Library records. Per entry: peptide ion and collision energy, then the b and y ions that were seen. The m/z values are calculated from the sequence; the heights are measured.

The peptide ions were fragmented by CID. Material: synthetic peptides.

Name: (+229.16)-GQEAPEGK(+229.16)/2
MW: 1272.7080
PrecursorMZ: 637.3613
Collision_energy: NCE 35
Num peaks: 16
287.192 14 b(1)
330.200 2 y(4)++
376.276 12 y(1)
415.250 19 b(2)
433.297 66 y(2)
494.269 2 y(7)++
544.293 100 b(3)
562.340 6 y(3)
615.330 93 b(4)
659.393 98 y(4)
712.383 3 b(5)
730.430 74 y(5)
841.425 58 b(6)
859.472 20 y(6)
898.447 10 b(7)
987.531 8 y(7)

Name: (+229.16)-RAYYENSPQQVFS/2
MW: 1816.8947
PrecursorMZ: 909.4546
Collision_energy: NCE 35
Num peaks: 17
386.271 2 b(1)
457.308 1 b(2)
513.764 1 b(6)++
557.280 2 b(7)++
620.372 4 b(3)
669.836 11 b(9)++
705.357 5 y(6)
733.865 100 b(10)++
783.435 91 b(4)
792.389 2 y(7)
856.933 55 b(12)++
912.478 1 b(5)
1026.521 6 b(6)
1113.553 9 b(7)
1338.664 4 b(9)
1466.723 3 b(10)
1565.791 1 b(11)

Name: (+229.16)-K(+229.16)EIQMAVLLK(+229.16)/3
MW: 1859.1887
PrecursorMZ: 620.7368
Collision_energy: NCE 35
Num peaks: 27
294.218 2 b(1)++
358.739 23 b(2)++
376.276 34 y(1)
386.778 1 y(5)++
415.281 17 b(3)++
479.310 43 b(4)++
489.360 52 y(2)
544.831 81 b(5)++
572.870 2 y(8)++
580.349 100 b(6)++
587.428 3 b(1)
602.444 56 y(3)
629.883 87 b(7)++
686.425 79 b(8)++
701.512 30 y(4)
716.471 3 b(2)
742.967 12 b(9)++
772.549 19 y(5)
829.555 4 b(3)
903.590 11 y(6)
957.613 4 b(4)
1031.648 5 y(7)
1088.654 1 b(5)
1144.733 2 y(8)
1159.691 2 b(6)
1258.759 2 b(7)
1371.843 1 b(8)